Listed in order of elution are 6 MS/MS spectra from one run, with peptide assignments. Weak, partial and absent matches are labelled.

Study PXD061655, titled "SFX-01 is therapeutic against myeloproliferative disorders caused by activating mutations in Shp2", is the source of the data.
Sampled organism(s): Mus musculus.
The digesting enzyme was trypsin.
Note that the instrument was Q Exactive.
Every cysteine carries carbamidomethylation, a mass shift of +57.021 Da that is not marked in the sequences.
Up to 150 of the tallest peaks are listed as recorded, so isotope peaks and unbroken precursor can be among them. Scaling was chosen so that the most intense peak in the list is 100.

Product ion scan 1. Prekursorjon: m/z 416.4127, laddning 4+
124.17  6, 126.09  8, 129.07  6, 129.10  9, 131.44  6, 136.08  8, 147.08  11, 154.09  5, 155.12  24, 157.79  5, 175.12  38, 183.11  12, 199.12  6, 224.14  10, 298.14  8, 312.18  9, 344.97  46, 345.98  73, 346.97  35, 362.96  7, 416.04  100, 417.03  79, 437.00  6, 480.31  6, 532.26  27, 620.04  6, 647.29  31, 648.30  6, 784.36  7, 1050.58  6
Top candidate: S[+79.9663]SSLDGDHHDGYHR 0.30; else SSS[+79.9663]LDGDHHDGYHR 0.30; else SS[+79.9663]SLDGDHHDGYHR 0.25
The site of the modification is ambiguous.
Annotated peaks for the leading candidate: 175.12 (y1+ +R), 312.18 (y2+ +H), 532.26 (y4+ +GY), 647.29 (y5+ +D), 136.08 (immonium Y), 648.30 (y5+ isotope)

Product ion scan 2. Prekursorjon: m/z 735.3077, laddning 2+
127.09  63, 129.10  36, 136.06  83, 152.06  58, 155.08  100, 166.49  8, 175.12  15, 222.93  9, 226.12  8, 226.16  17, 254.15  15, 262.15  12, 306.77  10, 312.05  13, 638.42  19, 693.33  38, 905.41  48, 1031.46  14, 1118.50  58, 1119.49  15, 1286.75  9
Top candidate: GPVSGS[+79.9663]PDSMNVSR 0.98
Molecular formula: C55H93N18O25PS | Mass error: -0.6 ppm
Annotated peaks: 175.12 (y1+ +R), 262.15 (y2+ +S), 693.33 (y6+), 905.41 (y8+ +PD), 155.08 (b2+ +GP), 254.15 (b3+ +V), 1031.46 (y10-H3PO4+), 1118.50 (y11-H3PO4+), 127.09 (a2+), 226.16 (a3+)

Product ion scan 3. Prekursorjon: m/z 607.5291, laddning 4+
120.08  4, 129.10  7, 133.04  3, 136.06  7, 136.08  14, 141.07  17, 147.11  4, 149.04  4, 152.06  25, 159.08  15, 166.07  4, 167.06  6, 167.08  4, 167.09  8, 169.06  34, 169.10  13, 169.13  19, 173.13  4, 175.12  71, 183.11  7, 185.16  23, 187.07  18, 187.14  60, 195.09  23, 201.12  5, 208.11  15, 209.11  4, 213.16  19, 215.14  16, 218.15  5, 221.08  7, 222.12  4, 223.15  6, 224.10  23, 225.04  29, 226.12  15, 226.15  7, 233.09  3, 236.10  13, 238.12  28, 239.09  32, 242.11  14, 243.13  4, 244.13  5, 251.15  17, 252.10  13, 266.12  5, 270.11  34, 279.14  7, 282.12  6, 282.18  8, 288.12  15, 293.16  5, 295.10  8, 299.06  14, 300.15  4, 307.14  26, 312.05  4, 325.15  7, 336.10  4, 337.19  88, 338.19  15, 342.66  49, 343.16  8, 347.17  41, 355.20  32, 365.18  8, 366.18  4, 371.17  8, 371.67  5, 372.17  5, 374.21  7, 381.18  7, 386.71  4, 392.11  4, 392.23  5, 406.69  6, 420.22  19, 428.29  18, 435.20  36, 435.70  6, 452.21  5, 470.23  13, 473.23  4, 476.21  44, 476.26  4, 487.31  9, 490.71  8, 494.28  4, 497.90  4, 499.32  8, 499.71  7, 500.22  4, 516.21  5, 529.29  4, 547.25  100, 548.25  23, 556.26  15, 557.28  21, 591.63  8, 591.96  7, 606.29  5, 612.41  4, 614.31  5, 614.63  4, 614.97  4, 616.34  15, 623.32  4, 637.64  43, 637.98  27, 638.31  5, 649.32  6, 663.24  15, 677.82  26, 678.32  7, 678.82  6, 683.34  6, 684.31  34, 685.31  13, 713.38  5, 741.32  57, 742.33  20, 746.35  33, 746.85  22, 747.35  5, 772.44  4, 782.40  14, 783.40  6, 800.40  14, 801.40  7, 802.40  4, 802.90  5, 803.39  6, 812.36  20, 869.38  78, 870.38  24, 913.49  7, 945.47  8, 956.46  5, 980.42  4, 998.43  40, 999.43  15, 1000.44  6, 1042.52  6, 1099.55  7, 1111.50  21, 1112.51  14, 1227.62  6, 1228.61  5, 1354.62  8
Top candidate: EGTLSS[+79.9663]PALHGSVLEGAGHAEGDR 0.70; else EGTLS[+79.9663]SPALHGSVLEGAGHAEGDR 0.25
The site of the modification is ambiguous.
Annotated peaks for the leading candidate: 175.12 (y1+ +R), 347.17 (y3+ +GD), 476.21 (y4+ +E), 547.25 (y5+ +A), 684.31 (y6+ +H), 342.66 (y6++), 741.32 (y7+ +G), 371.17 (y7++), 812.36 (y8+ +A), 406.69 (y8++), 869.38 (y9+ +G), 435.20 (y9++), 998.43 (y10+ +E), 499.71 (y10++), 1111.50 (y11+ +L), 556.26 (y11++), 649.32 (y13++ +SV), 1354.62 (y14+ +G), 677.82 (y14++), 452.21 (y14+++), 746.35 (y15++ +H), 497.90 (y15+++), 802.90 (y16++ +L), 591.63 (y18+++ +PA), 187.07 (b2+ +EG), 288.12 (b3+ +T), 980.42 (y10-H2O+), 490.71 (y10-H2O++), 169.06 (b2-H2O+), 270.11 (b3-H2O+), 470.23 (b5-H2O+), 159.08 (a2+), 167.09 (internal-HG-CO), 169.10 (internal-PA), 173.13 (internal-LS-CO), 183.11 (internal-LS-H2O), 185.16 (internal-VL-CO), 187.14 (internal-TL-CO), 195.09 (internal-HG), 201.12 (internal-LS), 213.16 (internal-VL), 215.14 (internal-TL), 223.15 (internal-LH-CO), 226.12 (internal-GSV-H2O), 243.13 (internal-LE), 244.13 (internal-GSV), 251.15 (internal-LH), 282.12 (internal-HGS), 282.18 (internal-PAL), 300.15 (internal-LEG), 336.10 (internal-S[+79.9663]PA), 476.26 (internal-PALHG), 343.16 (y6++ isotope), 371.67 (y7++ isotope), 435.70 (y9++ isotope), 500.22 (y10++ isotope), 548.25 (y5+ isotope), 591.96 (y18+++ isotope), 678.32 (y14++ isotope), 678.82 (y14++ 2nd isotope), 685.31 (y6+ isotope), 742.33 (y7+ isotope), 746.85 (y15++ isotope), 747.35 (y15++ 2nd isotope), 870.38 (y9+ isotope), 999.43 (y10+ isotope), 1000.44 (y10+ 2nd isotope), 1112.51 (y11+ isotope)

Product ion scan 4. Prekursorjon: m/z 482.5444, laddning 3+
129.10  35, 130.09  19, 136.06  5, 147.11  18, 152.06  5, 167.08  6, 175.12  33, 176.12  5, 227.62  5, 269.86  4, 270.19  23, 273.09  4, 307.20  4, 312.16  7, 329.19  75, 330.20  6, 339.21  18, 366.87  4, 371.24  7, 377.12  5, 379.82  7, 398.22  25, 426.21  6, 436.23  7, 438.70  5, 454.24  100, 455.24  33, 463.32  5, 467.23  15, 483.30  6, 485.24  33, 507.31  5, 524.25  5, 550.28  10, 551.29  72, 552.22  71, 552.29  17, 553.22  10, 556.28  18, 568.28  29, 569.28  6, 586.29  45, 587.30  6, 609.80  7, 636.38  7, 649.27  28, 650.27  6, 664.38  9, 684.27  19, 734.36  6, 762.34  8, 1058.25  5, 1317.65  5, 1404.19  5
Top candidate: RIS[+79.9663]DPLTSS[+79.9663]PGR 0.95
Molecular formula: C53H94N18O25P2 | Mass error: +0.1 ppm
Annotated peaks: 175.12 (y1+ +R), 329.19 (y3+ +PG), 684.27 (y6+ +TSS[+79.9663]), 270.19 (b2+ +RI), 552.22 (b4+ +S[+79.9663]D), 649.27 (b5+ +P), 312.16 (y3-NH3+), 398.22 (y4-H3PO4+), 485.24 (y5-H3PO4+), 586.29 (y6-H3PO4+), 438.70 (y8-H2O++), 339.21 (b3-H3PO4+), 454.24 (b4-H3PO4+), 227.62 (b4-H3PO4++), 551.29 (b5-H3PO4+), 664.38 (b6-H3PO4+), 176.12 (y1+ isotope), 330.20 (y3+ isotope), 455.24 (b4-H3PO4+ isotope), 552.29 (b5-H3PO4+ isotope), 553.22 (b4+ isotope), 587.30 (y6-H3PO4+ isotope), 650.27 (b5+ isotope)

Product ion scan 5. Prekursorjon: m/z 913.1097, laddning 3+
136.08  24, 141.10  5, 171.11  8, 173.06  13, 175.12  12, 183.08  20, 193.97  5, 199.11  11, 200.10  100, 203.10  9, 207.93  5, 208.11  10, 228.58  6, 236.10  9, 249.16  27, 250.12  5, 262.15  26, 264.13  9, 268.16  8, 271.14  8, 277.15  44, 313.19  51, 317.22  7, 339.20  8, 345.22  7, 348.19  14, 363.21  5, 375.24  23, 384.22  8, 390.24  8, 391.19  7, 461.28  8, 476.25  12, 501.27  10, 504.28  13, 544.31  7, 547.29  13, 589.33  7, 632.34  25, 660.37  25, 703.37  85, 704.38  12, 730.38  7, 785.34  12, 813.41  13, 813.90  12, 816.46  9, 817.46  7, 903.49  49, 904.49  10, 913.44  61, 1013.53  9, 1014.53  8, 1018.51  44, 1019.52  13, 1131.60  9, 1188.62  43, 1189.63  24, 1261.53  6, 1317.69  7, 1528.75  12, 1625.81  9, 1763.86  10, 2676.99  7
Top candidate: AQLYLAPTSS[+79.9663]PPNEGLDSLAQELSR 0.70; else AQLYLAPTS[+79.9663]SPPNEGLDSLAQELSR 0.20; else AQLYLAPT[+79.9663]SSPPNEGLDSLAQELSR 0.10
The site of the modification is ambiguous.
Annotated peaks for the leading candidate: 175.12 (y1+ +R), 262.15 (y2+ +S), 375.24 (y3+ +L), 504.28 (y4+ +E), 632.34 (y5+ +Q), 703.37 (y6+ +A), 816.46 (y7+ +L), 903.49 (y8+ +S), 1018.51 (y9+ +D), 1131.60 (y10+ +L), 1188.62 (y11+ +G), 1528.75 (y14+ +PNE), 1625.81 (y15+ +P), 813.41 (y15++), 200.10 (b2+ +AQ), 313.19 (b3+ +L), 476.25 (b4+ +Y), 589.33 (b5+ +L), 660.37 (b6+ +A), 183.08 (b2-NH3+), 171.11 (internal-GL), 199.11 (internal-PT), 249.16 (internal-LY-CO), 277.15 (internal-LY), 348.19 (internal-YLA), 390.24 (internal-LYL), 461.28 (internal-LYLA), 136.08 (immonium Y), 704.38 (y6+ isotope), 813.90 (y15++ isotope), 817.46 (y7+ isotope), 904.49 (y8+ isotope), 1019.52 (y9+ isotope), 1189.63 (y11+ isotope)

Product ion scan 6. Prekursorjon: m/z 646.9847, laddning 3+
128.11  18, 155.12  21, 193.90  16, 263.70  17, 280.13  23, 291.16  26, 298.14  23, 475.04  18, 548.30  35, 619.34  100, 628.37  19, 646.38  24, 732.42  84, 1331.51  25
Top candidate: S[+79.9663]IDPDSIQSALLASGLGSK 0.65; else SIDPDSIQS[+79.9663]ALLASGLGSK 0.10; else SIDPDS[+79.9663]IQSALLASGLGSK 0.10
The site of the modification is ambiguous.
Annotated peaks for the leading candidate: 291.16 (y3+ +GSK), 548.30 (y6+ +SGL), 619.34 (y7+ +A), 732.42 (y8+ +L), 298.14 (b3-H3PO4+)